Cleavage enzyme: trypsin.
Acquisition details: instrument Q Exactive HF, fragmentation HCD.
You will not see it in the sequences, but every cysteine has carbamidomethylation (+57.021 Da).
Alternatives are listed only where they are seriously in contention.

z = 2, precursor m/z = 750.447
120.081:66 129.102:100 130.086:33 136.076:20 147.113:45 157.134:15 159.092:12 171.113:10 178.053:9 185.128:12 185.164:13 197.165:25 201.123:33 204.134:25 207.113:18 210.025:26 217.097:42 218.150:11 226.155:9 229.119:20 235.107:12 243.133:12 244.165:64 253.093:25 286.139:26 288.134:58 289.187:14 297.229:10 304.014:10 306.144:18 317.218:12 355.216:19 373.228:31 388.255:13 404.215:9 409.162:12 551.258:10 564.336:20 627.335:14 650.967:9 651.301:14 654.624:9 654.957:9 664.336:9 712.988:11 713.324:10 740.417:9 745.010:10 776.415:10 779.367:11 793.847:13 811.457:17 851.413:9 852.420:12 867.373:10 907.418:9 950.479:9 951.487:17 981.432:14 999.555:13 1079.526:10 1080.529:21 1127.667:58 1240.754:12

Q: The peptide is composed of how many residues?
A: Number of residues: 14.

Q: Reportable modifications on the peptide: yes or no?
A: Modifications to report: none.

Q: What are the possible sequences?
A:
- KMLPESSLLIALGK (99%)

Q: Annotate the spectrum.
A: 129.102 y1-H2O; 130.086 y1-NH3; 147.113 y1; 204.134 y2; 317.218 y3; 355.216 b3-H2O; 373.228 b3; 388.255 y4; 564.336 y11 2+; 627.335 int. PESSLL; 999.555 b9; 1127.667 y11; 1240.754 y12

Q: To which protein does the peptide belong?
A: NACHT, LRR and PYD domains-containing protein 9 (NLRP9, Q7RTR0), residues 264 to 277.

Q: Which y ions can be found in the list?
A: y1, y2, y3, y4, y11 and y12.

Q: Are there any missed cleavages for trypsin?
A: 1 in total, after K1.

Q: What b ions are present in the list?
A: b3 and b9.